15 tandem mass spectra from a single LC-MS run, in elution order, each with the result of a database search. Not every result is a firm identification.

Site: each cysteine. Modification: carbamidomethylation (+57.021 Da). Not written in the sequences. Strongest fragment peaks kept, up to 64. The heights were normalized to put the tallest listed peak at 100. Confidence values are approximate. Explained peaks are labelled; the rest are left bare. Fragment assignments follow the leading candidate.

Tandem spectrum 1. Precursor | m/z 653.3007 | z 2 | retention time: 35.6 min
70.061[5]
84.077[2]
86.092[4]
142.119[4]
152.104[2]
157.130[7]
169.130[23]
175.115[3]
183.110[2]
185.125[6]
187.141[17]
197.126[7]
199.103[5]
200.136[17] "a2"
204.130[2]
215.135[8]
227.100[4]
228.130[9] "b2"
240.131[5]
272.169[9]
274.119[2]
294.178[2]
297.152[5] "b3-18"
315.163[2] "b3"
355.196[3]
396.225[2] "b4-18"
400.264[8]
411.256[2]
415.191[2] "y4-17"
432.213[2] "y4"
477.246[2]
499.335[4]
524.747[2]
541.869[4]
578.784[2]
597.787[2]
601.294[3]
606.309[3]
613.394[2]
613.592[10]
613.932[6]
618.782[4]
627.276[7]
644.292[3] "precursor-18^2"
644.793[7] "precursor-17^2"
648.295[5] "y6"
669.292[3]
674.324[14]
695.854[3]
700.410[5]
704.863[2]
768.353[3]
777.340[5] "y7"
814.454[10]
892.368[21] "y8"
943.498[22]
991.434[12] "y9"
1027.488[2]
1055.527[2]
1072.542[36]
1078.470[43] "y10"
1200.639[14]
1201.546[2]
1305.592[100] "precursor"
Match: NLSVDETDNNGK [99%]
Theoretical neutral mass: 1304.5844 Da
Backbone bonds with an ion: 6 of 11

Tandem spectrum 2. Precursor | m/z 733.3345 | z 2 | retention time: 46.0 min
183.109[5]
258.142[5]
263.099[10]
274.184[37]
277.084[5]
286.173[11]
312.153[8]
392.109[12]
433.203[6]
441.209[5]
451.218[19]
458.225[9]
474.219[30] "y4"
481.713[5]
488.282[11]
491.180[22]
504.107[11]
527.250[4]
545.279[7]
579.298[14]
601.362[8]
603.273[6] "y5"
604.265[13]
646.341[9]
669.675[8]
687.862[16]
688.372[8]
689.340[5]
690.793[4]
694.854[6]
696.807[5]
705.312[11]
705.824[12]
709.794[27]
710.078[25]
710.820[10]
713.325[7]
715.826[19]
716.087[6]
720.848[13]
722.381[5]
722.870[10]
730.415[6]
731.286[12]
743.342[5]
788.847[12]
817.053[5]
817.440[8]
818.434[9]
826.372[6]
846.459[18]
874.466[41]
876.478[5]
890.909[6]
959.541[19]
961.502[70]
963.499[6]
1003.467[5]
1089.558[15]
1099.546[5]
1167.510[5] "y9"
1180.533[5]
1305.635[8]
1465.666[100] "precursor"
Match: GIQCQYLEPDDK [90%]
Theoretical neutral mass: 1464.6555 Da
Backbone bonds with an ion: 3 of 11

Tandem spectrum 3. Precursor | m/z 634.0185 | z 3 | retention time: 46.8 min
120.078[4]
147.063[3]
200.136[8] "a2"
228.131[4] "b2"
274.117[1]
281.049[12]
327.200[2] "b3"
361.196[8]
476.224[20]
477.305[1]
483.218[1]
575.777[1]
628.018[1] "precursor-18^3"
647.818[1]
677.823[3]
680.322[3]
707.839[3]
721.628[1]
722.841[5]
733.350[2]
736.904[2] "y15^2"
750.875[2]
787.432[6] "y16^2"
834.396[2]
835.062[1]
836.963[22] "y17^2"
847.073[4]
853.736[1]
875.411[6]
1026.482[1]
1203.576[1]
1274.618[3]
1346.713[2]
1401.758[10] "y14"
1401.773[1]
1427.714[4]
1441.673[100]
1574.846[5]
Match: NIVTAPTSASGSVTIEKPK [60%]

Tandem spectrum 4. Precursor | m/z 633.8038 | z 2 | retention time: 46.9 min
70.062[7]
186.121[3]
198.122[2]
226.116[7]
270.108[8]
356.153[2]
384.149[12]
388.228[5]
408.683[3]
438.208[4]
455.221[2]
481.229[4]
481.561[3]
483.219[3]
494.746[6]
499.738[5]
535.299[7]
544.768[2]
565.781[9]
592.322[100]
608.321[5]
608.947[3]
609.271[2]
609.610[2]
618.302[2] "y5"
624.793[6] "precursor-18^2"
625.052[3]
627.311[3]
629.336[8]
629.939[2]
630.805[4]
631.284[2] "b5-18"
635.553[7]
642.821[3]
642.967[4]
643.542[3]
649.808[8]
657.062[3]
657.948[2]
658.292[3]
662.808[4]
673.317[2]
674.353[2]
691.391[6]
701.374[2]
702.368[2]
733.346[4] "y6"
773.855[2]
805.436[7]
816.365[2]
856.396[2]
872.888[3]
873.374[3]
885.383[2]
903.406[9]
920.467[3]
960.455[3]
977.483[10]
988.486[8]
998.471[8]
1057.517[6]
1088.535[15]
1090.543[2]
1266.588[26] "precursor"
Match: QEYIDELDNK [60%]

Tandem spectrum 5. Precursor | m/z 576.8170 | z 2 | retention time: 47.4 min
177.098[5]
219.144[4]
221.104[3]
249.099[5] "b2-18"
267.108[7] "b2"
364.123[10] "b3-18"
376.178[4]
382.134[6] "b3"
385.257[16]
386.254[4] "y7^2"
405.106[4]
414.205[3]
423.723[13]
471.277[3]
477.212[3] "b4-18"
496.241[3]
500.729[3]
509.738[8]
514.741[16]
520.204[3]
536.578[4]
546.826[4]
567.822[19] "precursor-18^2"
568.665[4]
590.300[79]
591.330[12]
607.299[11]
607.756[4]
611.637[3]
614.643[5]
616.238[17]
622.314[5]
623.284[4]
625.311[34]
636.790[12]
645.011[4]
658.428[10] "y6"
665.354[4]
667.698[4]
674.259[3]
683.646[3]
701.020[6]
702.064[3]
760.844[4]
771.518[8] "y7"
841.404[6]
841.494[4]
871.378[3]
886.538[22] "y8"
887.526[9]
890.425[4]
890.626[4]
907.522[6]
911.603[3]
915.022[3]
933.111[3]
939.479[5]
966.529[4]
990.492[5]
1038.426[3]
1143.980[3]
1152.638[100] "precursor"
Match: EHDIVLGTIR [90%]
Theoretical neutral mass: 1151.6299 Da
Backbone bonds with an ion: 3 of 9

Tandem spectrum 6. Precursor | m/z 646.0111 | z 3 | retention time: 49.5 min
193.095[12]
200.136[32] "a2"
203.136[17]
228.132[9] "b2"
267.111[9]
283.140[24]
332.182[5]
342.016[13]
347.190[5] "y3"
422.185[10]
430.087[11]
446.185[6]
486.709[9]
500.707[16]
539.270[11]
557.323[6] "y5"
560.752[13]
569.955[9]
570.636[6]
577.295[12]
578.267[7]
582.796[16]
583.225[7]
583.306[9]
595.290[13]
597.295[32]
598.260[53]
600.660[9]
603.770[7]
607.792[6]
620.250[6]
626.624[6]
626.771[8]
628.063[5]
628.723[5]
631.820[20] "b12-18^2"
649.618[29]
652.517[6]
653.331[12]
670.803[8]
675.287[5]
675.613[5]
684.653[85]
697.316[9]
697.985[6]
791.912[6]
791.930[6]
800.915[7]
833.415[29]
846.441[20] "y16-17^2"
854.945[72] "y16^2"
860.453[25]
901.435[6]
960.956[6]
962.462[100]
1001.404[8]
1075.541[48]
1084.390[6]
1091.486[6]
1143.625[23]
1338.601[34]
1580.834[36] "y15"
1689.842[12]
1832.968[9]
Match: NIQSSVGTIHENVPIAEK [60%]

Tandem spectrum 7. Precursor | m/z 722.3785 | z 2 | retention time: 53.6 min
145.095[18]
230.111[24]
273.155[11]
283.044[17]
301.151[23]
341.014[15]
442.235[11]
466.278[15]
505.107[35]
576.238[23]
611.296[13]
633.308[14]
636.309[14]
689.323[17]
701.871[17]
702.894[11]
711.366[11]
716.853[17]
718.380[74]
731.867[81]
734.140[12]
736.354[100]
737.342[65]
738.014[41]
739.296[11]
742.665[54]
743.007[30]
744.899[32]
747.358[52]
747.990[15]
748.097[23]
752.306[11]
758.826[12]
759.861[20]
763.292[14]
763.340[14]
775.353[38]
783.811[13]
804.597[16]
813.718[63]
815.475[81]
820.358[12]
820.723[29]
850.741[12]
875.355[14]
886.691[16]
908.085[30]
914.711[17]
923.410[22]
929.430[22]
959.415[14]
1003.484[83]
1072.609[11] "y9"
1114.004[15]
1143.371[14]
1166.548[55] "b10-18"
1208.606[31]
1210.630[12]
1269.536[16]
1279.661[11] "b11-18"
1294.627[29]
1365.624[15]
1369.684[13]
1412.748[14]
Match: NQEICPIVETIK [60%]

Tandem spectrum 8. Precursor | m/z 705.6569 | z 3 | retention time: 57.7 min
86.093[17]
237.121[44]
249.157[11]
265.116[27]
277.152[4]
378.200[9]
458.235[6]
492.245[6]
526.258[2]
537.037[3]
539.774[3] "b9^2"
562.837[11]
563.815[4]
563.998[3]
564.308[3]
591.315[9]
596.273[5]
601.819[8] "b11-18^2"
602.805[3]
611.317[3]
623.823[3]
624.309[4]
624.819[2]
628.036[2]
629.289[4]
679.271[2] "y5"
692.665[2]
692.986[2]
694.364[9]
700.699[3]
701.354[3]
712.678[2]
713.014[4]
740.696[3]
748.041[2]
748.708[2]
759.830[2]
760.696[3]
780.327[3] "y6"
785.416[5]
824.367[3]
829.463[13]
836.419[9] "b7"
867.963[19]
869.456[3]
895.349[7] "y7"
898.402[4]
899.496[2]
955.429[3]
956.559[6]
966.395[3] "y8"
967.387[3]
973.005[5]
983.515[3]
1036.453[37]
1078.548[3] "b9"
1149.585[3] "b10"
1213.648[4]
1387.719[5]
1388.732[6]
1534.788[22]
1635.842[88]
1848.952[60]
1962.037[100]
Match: ILHDLDELEAADTEEMDR [90%]
Theoretical neutral mass: 2113.9474 Da
Backbone bonds with an ion: 6 of 17
Protein's organism: Cuniculiplasma divulgatum

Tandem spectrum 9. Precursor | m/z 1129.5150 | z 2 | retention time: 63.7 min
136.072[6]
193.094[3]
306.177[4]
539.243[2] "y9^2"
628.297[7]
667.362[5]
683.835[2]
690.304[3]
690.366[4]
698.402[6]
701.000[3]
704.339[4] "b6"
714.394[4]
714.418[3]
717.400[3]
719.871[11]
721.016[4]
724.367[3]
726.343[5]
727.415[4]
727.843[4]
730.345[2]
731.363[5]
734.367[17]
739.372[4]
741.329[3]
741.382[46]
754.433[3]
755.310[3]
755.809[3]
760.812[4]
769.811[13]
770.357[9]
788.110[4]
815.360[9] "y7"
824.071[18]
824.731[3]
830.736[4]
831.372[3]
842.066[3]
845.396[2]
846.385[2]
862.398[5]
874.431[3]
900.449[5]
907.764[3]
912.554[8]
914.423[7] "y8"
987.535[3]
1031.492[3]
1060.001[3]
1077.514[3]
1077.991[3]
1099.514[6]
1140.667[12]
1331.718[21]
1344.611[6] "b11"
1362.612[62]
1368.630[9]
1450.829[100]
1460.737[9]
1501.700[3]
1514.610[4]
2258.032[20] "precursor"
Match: YPNTEVLNSYYVGEDGFYK [60%]

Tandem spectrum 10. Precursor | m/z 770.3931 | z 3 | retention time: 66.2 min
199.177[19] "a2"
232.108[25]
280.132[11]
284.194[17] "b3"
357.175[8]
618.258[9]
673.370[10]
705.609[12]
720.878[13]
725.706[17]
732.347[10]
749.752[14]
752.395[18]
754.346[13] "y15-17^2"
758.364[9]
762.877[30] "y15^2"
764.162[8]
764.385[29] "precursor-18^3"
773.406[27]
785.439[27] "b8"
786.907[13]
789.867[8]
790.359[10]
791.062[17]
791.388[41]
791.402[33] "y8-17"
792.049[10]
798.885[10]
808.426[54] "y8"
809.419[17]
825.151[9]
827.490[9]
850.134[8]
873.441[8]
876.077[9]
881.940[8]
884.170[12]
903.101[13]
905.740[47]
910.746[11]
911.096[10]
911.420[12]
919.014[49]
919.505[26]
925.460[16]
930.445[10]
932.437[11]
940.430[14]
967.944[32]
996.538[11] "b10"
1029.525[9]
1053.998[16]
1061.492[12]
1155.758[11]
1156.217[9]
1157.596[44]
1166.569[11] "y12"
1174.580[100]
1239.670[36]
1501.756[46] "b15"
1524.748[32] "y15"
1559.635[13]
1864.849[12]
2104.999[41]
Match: IIGIASTEPNFGSDVASMTTVAK [60%]

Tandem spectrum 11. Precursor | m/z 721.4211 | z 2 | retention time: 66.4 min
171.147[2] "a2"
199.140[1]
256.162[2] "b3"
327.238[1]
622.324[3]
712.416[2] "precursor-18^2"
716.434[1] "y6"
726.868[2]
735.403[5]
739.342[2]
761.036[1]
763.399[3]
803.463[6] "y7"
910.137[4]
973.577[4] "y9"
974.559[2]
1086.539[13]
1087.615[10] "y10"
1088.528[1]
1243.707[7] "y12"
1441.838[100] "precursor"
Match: VVGVNGISLSELVR [90%]
Theoretical neutral mass: 1440.8300 Da
Backbone bonds with an ion: 6 of 13
Protein's organism: Cuniculiplasma divulgatum

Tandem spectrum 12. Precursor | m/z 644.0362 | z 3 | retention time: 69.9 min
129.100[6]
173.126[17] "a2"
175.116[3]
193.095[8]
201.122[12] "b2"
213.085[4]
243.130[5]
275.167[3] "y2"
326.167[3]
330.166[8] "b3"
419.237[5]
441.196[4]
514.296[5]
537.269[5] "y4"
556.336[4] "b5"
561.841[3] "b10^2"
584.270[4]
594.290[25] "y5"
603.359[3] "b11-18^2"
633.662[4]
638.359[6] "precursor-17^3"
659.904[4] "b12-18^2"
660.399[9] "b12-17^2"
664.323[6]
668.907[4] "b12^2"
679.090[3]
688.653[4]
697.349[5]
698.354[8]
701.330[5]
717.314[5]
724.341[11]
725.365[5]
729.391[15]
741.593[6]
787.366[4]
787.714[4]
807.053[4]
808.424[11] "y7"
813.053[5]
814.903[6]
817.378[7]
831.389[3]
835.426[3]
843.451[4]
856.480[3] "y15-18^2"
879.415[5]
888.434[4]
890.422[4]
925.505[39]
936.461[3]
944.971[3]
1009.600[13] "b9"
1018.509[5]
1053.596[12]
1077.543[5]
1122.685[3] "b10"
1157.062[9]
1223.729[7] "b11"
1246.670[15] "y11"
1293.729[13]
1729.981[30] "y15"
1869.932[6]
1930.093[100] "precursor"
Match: TVELLKPDIITLGFDQK [99%]
Theoretical neutral mass: 1929.0823 Da
Backbone bonds with an ion: 10 of 16

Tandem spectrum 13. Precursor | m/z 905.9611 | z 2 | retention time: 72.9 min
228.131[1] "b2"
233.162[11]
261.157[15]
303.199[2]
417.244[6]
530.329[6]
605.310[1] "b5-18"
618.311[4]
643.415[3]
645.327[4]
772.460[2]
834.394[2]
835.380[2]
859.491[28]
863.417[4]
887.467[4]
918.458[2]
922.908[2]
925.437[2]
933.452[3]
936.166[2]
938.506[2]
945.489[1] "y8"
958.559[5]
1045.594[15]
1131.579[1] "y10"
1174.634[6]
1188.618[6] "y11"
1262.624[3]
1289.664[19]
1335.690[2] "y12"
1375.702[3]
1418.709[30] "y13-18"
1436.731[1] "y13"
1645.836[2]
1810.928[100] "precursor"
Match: LNFTFGSVEQLEEGIK [90%]
Theoretical neutral mass: 1809.9149 Da
Backbone bonds with an ion: 6 of 15

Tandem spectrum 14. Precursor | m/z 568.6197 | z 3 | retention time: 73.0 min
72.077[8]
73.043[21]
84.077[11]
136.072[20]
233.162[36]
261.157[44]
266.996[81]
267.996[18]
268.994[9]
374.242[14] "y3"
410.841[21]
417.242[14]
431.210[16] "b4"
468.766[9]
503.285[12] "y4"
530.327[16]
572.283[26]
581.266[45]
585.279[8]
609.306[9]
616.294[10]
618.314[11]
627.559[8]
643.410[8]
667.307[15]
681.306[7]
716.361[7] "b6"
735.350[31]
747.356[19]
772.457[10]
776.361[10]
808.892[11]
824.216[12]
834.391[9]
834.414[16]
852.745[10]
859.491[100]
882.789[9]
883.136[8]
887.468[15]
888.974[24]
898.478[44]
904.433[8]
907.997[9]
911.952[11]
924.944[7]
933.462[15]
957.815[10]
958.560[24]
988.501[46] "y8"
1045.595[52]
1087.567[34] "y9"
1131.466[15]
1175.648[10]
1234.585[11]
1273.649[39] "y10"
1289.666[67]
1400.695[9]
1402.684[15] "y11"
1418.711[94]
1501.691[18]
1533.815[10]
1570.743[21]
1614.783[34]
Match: TSLEWVDQELENLK [90%]
Theoretical neutral mass: 1702.8414 Da
Backbone bonds with an ion: 6 of 13

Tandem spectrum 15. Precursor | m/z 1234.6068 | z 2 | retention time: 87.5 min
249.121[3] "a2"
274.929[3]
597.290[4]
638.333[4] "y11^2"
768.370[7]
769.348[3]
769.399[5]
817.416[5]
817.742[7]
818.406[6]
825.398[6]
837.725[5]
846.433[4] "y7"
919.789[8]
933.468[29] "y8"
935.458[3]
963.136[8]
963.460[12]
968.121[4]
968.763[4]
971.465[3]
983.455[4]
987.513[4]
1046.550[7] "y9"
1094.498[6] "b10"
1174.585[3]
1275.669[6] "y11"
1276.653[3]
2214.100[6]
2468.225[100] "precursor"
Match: EFSSSSELNIVTQISNDLSELR [90%]
Theoretical neutral mass: 2467.2078 Da
Backbone bonds with an ion: 5 of 21

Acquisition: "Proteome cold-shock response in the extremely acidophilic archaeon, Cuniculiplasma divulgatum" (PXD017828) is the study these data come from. The sample analysed here came from Cuniculiplasma divulgatum. The study asks how the acidophilic archaeon Cuniculiplasma divulgatum responds to a short cold shock. Triplicate exponential cultures grown at 37 °C were split; one half was placed at 0 °C for 3 h while the other half stayed at 37 °C, and intracellular proteomes were compared by label-free quantification. The enzyme used for digestion was trypsin.